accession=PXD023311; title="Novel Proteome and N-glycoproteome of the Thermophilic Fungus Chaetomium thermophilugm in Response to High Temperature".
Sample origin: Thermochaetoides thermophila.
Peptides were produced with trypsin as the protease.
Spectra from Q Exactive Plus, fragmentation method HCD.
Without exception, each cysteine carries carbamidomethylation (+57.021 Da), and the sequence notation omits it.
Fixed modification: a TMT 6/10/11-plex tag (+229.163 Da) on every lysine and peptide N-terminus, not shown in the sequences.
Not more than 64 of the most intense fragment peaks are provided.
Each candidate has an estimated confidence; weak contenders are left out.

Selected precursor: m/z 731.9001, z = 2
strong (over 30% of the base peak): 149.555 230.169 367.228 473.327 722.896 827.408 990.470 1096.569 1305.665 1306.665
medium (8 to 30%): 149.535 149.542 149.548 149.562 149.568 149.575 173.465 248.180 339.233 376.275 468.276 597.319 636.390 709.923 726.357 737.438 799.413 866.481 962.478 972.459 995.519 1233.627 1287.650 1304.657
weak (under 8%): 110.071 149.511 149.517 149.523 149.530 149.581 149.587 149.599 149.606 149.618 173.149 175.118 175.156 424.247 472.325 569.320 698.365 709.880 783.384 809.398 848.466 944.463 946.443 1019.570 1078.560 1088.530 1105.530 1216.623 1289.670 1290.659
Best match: HTEETYPK
Probability: 0.99
Mods: only the fixed ones | Mass error: -0.9 ppm | Cleavages seen: 7 of 7 | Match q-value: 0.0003 | Protein match: Electron transfer flavoprotein-ubiquinone oxidoreductase (CTHT_0042730, G0SAL7) | Species: Chaetomium thermophilum | Order not fixed by the main ion series: none
Peaks accounted for:
| m/z | ion |
|---|---|
| 110.071 | immonium H |
| 230.169 | intact tag |
| 339.233 | a1 |
| 367.228 | b1 |
| 376.275 | y1 |
| 468.276 | b2 |
| 473.327 | y2 |
| 569.320 | a3 |
| 597.319 | b3 |
| 636.390 | y3 |
| 698.365 | a4 |
| 722.896 | precursor-H2O 2+ |
| 726.357 | b4 |
| 737.438 | y4 |
| 799.413 | a5 |
| 809.398 | b5-H2O |
| 827.408 | b5 |
| 848.466 | y5-H2O |
| 866.481 | y5 |
| 962.478 | a6 |
| 972.459 | b6-H2O |
| 990.470 | b6 |
| 995.519 | y6 |
| 1078.560 | y7-H2O |
| 1096.569 | y7 |